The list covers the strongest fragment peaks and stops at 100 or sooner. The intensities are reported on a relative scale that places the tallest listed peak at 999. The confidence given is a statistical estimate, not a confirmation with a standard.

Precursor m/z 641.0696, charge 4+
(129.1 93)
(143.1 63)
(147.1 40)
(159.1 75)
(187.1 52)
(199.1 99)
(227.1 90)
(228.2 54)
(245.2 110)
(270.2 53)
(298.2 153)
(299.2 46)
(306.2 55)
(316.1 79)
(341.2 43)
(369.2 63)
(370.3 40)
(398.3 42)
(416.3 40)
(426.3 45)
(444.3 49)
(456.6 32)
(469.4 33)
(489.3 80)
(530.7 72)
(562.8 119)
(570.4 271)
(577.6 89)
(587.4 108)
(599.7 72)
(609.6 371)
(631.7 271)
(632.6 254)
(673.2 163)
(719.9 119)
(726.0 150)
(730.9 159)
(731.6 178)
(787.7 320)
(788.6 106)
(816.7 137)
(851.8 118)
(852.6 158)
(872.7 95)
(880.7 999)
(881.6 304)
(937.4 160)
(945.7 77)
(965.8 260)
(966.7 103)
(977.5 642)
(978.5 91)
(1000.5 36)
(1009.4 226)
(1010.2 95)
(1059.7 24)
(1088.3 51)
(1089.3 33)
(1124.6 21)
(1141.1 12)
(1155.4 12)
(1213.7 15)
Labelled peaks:
| m/z | ion |
|---|---|
| 245.2 | b2 |
| 298.2 | b3-H2O |
| 369.2 | b4-H2O |
| 426.3 | b5-H2O |
| 444.3 | b5 |
| 599.7 | b13-H2O 2+ |
| 631.7 | y5 |
| 726.0 | y20 3+ |
| 730.9 | y12 2+ |
| 787.7 | y13 2+ |
| 880.7 | y15 2+ |
| 937.4 | y16 2+ |
| 965.8 | y17 2+ |
| 1009.4 | y18 2+ |
| 1059.7 | y19 2+ |
| 1088.3 | y20 2+ |
ID: EDAAGTSGLGELNSREQTNQSLRK, probability 0.99
Elemental formula: C102H173N35O42
Precursor mass error: +0.6 ppm
Backbone bonds with an ion: 10 of 23

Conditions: The specimen is from Homo sapiens. Sample details: strain: HEK293T; material: cells; extract: GFP-Trap immunoprecipitate, on-bead tryptic digest. Digestion protease: trypsin. Peptides were fragmented with HCD and the spectra were recorded on Orbitrap Fusion. Fragment tolerance: 0.5 m/z.